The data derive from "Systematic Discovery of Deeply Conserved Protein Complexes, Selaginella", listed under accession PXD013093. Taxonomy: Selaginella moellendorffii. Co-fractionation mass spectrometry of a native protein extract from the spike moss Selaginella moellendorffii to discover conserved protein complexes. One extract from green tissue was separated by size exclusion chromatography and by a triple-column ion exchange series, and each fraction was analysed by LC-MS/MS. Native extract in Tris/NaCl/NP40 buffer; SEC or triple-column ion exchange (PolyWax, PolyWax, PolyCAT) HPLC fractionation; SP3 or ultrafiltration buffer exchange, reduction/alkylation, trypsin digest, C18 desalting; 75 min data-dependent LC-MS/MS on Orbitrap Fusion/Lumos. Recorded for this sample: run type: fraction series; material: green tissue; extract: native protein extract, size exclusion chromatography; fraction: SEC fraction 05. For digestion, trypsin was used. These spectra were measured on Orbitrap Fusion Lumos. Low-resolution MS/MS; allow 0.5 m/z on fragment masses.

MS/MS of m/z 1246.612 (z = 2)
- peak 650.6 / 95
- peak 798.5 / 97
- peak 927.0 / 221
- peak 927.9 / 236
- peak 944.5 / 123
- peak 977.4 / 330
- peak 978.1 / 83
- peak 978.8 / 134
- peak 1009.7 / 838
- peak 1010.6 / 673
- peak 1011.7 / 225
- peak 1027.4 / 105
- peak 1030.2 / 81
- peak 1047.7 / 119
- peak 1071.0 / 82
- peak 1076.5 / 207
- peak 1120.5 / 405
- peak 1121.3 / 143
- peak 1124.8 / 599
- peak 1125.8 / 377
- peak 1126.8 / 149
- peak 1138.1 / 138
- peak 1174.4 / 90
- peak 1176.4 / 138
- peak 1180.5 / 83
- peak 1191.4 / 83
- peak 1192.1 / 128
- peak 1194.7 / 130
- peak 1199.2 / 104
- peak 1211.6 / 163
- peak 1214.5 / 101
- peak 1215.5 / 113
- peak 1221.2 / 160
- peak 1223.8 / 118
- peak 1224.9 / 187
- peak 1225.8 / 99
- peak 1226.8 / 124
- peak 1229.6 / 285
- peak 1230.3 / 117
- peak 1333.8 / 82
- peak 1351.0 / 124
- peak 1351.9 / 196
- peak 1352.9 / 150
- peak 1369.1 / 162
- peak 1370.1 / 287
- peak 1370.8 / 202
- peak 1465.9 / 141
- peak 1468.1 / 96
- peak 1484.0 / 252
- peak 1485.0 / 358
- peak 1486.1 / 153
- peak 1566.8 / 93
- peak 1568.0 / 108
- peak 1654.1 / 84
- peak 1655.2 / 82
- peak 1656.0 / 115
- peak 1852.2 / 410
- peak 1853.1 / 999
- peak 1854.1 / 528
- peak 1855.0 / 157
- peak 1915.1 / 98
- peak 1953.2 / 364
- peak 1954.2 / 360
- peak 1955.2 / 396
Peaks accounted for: 650.6 [y6], 977.4 [y18 2+], 1009.7 [y9], 1010.6 [y9 M+1], 1076.5 [y20 2+], 1124.8 [y10], 1125.8 [y10 M+1], 1223.8 [y11], 1351.0 [b13-H2O], 1351.9 [y12], 1352.9 [y12 M+1], 1369.1 [b13], 1465.9 [y13], 1484.0 [b14], 1654.1 [y15], 1655.2 [y15 M+1], 1852.2 [y17], 1953.2 [y18], 1954.2 [y18 M+1]
Proposed sequence: EVLVVTPTSTNQVDPDFASSETR
Estimated confidence: 99%
Not ruled out: n/a
Elemental formula: C106H170N28O41; Calculated monoisotopic mass: 2491.2078 Da; Matched intensity: 41%; Backbone bonds with an ion: 10 of 22